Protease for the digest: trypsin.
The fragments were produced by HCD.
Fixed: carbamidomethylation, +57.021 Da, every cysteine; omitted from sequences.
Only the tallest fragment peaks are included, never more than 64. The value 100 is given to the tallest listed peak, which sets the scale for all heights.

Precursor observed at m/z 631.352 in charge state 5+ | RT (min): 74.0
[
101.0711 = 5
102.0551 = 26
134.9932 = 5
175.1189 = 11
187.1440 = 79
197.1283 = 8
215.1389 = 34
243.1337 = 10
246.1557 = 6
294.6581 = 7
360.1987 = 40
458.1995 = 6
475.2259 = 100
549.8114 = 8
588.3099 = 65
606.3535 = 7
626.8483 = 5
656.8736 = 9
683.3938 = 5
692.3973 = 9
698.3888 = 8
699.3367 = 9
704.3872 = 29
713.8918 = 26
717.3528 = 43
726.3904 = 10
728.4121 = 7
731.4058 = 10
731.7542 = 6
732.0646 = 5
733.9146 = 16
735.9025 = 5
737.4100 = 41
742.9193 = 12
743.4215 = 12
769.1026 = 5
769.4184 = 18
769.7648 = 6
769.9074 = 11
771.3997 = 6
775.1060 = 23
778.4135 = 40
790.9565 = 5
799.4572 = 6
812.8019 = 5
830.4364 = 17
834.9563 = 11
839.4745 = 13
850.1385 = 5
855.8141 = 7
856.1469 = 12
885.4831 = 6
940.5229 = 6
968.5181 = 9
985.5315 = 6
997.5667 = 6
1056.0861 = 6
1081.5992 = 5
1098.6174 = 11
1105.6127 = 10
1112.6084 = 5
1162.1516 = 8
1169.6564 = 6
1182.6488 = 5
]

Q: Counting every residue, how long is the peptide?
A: The peptide has 27 residues.

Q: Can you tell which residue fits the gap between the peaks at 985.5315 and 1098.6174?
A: The interval measures 113.0859 and matches leucine or isoleucine (L/I), residue mass 113.0841.

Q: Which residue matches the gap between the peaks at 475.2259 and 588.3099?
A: Subtraction gives 113.0840, which matches the residue mass of leucine or isoleucine (L/I) (113.0841).

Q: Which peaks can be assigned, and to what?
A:
ion	m/z
imm. E	102.06
y1	175.12
a2	187.14
b2-H2O	197.13
b2	215.14
int. IE	243.13
y2	246.16
y5^2	294.66
y3	360.20
y4-NH3	458.20
y4	475.23
b9^2	549.81
y5	588.31
b10^2	606.35
b11^2	656.87
b12-H2O^2	683.39
b12^2	692.40
y6-H2O	699.34
b18^3	704.39
y12^2	713.89
y6	717.35
b13-H2O^2	733.91
b19^3	737.41
b13^2	742.92
b13^2 isotope	743.42
y13-NH3^2	769.91
b20^3	775.11
y13^2	778.41
b14^2	799.46
b21^3	812.80
y7	830.44
y14^2	834.96
b22^3	855.81
b22^3 isotope	856.15
y15^2	885.48
b8	985.53
b18^2	1056.09
b9	1098.62
b19^2	1105.61
b20^2	1162.15

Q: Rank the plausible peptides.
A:
1. TIEELRDKILTATIENNRVILEIDNAR: 99%

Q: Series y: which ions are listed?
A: y1, y2, y3, y4, y5, y6, y7, y12, y13, y14 and y15.

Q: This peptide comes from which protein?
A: Keratin, type I cytoskeletal 13 (KRT13, P13646), residues 158 to 184.

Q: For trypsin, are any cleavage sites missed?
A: No cut occurred after R6, K8 and R18, so the count is 3.

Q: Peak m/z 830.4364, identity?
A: The ion observed at m/z 830.4364 is y7. It represents the last 7 residues (LEIDNAR), charge 1+.